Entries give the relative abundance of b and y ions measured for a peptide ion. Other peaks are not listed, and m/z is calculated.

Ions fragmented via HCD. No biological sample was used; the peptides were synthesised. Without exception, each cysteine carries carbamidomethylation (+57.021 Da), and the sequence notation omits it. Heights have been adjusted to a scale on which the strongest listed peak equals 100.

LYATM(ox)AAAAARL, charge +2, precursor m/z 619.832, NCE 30
132.102/5 = y1
277.155/96 = b2
288.203/10 = y2
348.192/28 = b3
359.240/15 = y3
395.716/17 = y8^2+
430.277/30 = y4
446.239/30 = y9^2+
449.239/10 = b4
481.758/9 = y10^2+
501.314/53 = y5
554.284/45 = b11^2+
563.290/21 = y11^2+
572.352/76 = y6
596.275/4 = b5
643.389/100 = y7
667.312/3 = b6
738.349/3 = b7
790.424/53 = y8
809.386/2 = b8
891.472/61 = y9
962.509/92 = y10
1125.572/10 = y11

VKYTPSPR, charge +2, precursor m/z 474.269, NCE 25
228.171/28 = b2
391.234/8 = b3
424.735/29 = y7^2+
456.257/25 = y4
492.282/5 = b4
557.304/23 = y5
720.367/100 = y6

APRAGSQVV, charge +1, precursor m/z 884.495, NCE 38
325.198/100 = b3
540.289/39 = b6
668.347/55 = b7
716.405/55 = y7
813.458/50 = y8

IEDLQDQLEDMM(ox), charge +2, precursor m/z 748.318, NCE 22
166.053/100 = y1
243.134/7 = b2
297.094/35 = y2
358.161/18 = b3
412.121/25 = y3
471.245/8 = b4
541.163/25 = y4
599.304/40 = b5
654.247/32 = y5
714.330/8 = b6
782.306/5 = y6
842.389/25 = b7
897.333/16 = y7
955.473/20 = b8
1084.516/12 = b9
1199.543/20 = b10

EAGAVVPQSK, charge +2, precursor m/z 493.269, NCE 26
147.113/1 = y1
201.087/11 = b2
234.145/5 = y2
258.108/5 = b3
329.146/6 = b4
428.214/6 = b5
459.256/100 = y4
527.282/3 = b6
558.325/65 = y5
657.393/44 = y6
728.430/6 = y7
785.452/31 = y8
856.489/3 = y9

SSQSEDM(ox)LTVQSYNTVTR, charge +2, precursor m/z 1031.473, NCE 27
175.071/2 = b2
175.119/10 = y1
276.167/27 = y2
303.130/6 = b3
375.235/15 = y3
390.162/8 = b4
476.283/15 = y4
519.205/5 = b5
590.326/26 = y5
634.231/9 = b6
753.389/20 = y6
781.267/11 = b7
840.421/63 = y7
880.412/4 = y15^2+
894.351/14 = b8
944.441/6 = y16^2+
968.480/100 = y8
995.399/12 = b9
1067.548/56 = y9
1094.467/7 = b10
1168.596/68 = y10
1222.526/6 = b11
1281.680/23 = y11
1309.558/2 = b12
1428.715/10 = y12
1543.742/16 = y13
1672.785/4 = y14
1759.817/6 = y15
1786.780/1 = b16

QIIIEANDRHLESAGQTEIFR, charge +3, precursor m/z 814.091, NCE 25
242.150/23 = b2
355.234/14 = b3
595.817/3 = b10^2+
652.359/3 = b11^2+
665.362/3 = y5
716.881/6 = b12^2+
772.402/14 = y13^2+
850.442/11 = y7
886.937/11 = y15^2+
921.479/6 = y8
922.456/29 = y16^2+
986.977/49 = y17^2+
1008.511/11 = y9
1043.519/60 = y18^2+
1100.061/100 = y19^2+
1137.553/11 = y10
1156.603/3 = y20^2+

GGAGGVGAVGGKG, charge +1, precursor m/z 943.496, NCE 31
204.134/13 = y2
261.156/9 = y3
300.130/16 = b5
318.177/54 = y4
399.199/39 = b6
417.246/73 = y5
456.220/19 = b7
488.283/32 = y6
527.257/88 = b8
545.304/100 = y7
626.326/53 = b9
644.373/13 = y8
683.347/17 = b10
701.394/13 = y9
758.416/17 = y10
868.464/23 = b12

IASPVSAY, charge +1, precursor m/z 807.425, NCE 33
182.081/45 = y1
185.128/16 = b2
253.118/10 = y2
272.160/35 = b3
340.150/22 = y3
369.213/18 = b4
468.282/26 = b5
536.271/100 = y5
555.314/8 = b6
623.304/20 = y6
626.351/11 = b7

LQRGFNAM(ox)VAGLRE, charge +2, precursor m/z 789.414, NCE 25
148.060/6 = y1
242.150/14 = b2
304.162/10 = y2
398.251/32 = b3
474.267/9 = y4
517.266/6 = b9^2+
545.304/15 = y5
581.295/11 = b11^2+
644.373/7 = y6
668.843/23 = y12^2+
715.888/100 = b13^2+
716.384/43 = b6
732.872/8 = y13^2+
862.445/9 = y8
1033.525/13 = b9
1104.562/12 = b10
1180.578/30 = y11

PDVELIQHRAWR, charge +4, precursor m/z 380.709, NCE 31
175.119/19 = y1
213.087/42 = b2
242.470/2 = y5^3+
294.672/6 = y4^2+
312.155/32 = b3
322.851/1 = y7^3+
361.198/5 = y2
363.201/41 = y5^2+
427.231/100 = y6^2+
432.235/14 = y3
441.198/44 = b4
466.745/3 = b8^2+
483.773/54 = y7^2+
540.315/28 = y8^2+
554.282/13 = b5
588.336/2 = y4
604.836/38 = y9^2+

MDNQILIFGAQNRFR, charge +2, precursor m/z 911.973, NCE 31
175.119/68 = y1
247.075/32 = b2
322.187/24 = y2
361.118/44 = b3
478.288/8 = y3
489.176/100 = b4
498.262/12 = y8^2+
554.804/12 = y9^2+
602.260/32 = b5
611.346/16 = y10^2+
667.888/12 = y11^2+
715.344/8 = b6
720.390/8 = y5
731.917/8 = y12^2+
788.939/100 = y13^2+
848.449/28 = y7

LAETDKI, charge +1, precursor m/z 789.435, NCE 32
185.128/74 = b2
260.197/100 = y2
314.171/60 = b3
375.224/57 = y3
415.219/26 = b4
476.271/76 = y4
530.246/46 = b5
605.314/43 = y5
658.341/28 = b6
676.351/75 = y6

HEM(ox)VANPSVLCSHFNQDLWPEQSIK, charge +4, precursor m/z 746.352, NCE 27
147.113/4 = y1
267.109/1 = b2
292.628/1 = b5^2+
349.650/2 = b6^2+
351.195/26 = y6^2+
398.176/1 = b7^2+
441.692/4 = b8^2+
444.235/8 = y7^2+
475.287/2 = y4
513.213/6 = b4
584.250/5 = b5
604.330/5 = y5
698.293/30 = b6
701.383/100 = y6
761.342/8 = b19^3+
762.372/6 = y19^3+
870.385/5 = b15^2+
882.377/5 = b8
887.462/25 = y7
934.414/4 = b16^2+
944.936/7 = y15^2+
981.446/9 = b9
991.928/38 = b17^2+
1000.546/3 = y8
1001.478/11 = y16^2+
1048.470/41 = b18^2+
1051.012/8 = y17^2+
1094.530/5 = b10
1141.510/4 = b19^2+
1143.055/5 = y19^2+